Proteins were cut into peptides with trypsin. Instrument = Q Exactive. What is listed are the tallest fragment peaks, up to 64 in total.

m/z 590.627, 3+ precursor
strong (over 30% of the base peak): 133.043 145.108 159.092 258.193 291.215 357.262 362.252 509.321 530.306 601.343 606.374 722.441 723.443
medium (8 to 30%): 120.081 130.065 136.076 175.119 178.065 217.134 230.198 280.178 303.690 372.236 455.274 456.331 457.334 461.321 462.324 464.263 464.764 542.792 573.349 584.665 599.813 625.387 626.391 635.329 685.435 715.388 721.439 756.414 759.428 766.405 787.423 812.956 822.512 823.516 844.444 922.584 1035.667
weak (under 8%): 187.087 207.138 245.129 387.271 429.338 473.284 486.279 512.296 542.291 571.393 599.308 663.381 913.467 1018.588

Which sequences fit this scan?
[iTRAQ4plex]-LNTGAWGC[Carbamidomethyl]C[Carbamidomethyl]PFAK[iTRAQ4plex]
Match probability: 99%

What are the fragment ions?
y1	291.215
y2	362.252
y3	509.321
y4	606.374
y4^2+	303.690
y5	766.405
b1	258.193
b2	372.236
b3	473.284
b4	530.306
b5	601.343
b6	787.423
b7	844.444
b3-18	455.274
b4-18	512.296
a1	230.198
a5	573.349
a6	759.428
PF-28 internal	217.134
PF internal	245.129
immonium F	120.081
immonium C(cam)	133.043
immonium W	159.092
cleaved tag	145.108

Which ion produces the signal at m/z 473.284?
At m/z 473.284: b3, corresponding to the first 3 residues (LNT), charge 1+.